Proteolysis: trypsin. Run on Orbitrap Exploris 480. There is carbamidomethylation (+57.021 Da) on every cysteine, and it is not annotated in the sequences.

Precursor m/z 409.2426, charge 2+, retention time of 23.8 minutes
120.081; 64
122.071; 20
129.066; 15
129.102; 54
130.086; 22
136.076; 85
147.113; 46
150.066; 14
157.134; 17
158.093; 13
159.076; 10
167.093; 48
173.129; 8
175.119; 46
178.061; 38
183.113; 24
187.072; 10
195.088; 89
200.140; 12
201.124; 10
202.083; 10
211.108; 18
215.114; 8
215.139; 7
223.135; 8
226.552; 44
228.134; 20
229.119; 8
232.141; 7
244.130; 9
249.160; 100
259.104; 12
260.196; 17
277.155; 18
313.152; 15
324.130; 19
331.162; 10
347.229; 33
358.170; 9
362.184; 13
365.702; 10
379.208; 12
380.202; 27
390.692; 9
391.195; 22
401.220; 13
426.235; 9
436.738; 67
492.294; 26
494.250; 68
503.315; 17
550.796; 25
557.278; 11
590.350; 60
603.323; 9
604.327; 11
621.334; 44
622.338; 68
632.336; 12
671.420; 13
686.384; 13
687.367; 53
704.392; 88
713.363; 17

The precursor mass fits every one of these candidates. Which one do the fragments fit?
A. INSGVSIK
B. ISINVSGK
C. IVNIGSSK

A, namely INSGVSIK. Matched ions (b and y): 7 for A, 3 for B and 2 for C.

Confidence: very high
Peak labels: y1 147.11, y2 260.20, y3 347.23, y5 503.32, y6 590.35, y7 704.39, b2 228.13, y1-H2O 129.10, y1-NH3 130.09, y4-NH3++ 215.14, y7-H2O 686.38, y7-NH3 687.37, b2-NH3 211.11, a2 200.14, int. SGV 244.13, int. NSG 259.10, int. SGVS 331.16, int. NSGV 358.17